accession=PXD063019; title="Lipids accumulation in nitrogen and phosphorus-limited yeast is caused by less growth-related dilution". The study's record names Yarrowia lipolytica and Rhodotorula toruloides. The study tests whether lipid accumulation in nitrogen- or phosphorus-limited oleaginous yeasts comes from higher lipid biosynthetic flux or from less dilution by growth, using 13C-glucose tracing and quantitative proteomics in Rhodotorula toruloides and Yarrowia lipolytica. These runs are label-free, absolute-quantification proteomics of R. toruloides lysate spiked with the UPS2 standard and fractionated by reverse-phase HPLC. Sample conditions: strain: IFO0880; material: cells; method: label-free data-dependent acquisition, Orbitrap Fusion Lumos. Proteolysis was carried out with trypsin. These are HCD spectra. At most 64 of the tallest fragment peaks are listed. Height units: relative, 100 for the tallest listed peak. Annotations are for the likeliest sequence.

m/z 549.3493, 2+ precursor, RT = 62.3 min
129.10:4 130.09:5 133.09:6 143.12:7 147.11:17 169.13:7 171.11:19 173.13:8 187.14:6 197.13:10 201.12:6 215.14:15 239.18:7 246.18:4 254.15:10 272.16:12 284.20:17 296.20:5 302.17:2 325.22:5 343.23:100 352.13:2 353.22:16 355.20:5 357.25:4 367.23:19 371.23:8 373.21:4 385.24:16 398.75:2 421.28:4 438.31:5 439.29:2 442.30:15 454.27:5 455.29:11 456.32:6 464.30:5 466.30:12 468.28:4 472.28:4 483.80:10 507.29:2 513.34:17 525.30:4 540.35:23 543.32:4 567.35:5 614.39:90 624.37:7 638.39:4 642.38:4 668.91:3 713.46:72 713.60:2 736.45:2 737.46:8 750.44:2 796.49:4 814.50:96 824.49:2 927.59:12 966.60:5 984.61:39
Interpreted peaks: 147.11 [y1] | 246.18 [y2] | 343.23 [y3] | 442.30 [y4] | 513.34 [y5] | 614.39 [y6] | 713.46 [y7] | 814.50 [y8] | 927.59 [y9] | 464.30 [y9^2] | 984.61 [y10] | 171.11 [b2] | 284.20 [b3] | 385.24 [b4] | 129.10 [y1-H2O] | 130.09 [y1-NH3] | 325.22 [y3-H2O] | 796.49 [y8-H2O] | 398.75 [y8-H2O^2] | 455.29 [y9-H2O^2] | 966.60 [y10-H2O] | 483.80 [y10-H2O^2] | 367.23 [b4-H2O] | 466.30 [b5-H2O] | 567.35 [b6-H2O] | 638.39 [b7-H2O] | 737.46 [b8-H2O] | 143.12 [a2] | 540.35 [p-H2O^2] | 169.13 [int. VP-CO] | 173.13 [int. TV-CO] | 187.14 [int. LT-CO] | 197.13 [int. VP] | 201.12 [int. TV] | 215.14 [int. LT] | 254.15 [int. GLT-H2O] | 272.16 [int. GLT] | 296.20 [int. VPV] | 302.17 [int. TVT] | 371.23 [int. GLTV] | 373.21 [int. TVTA]
Rank 1: LGLTVTAVPVK (confident, 99%)
Elemental formula: C51H92N12O14; Calculated monoisotopic mass: 1096.6856 Da; Precursor error: -1.4 ppm; Cleavages seen: 10 of 10; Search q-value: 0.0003; Measured neutral mass: 1096.684 Da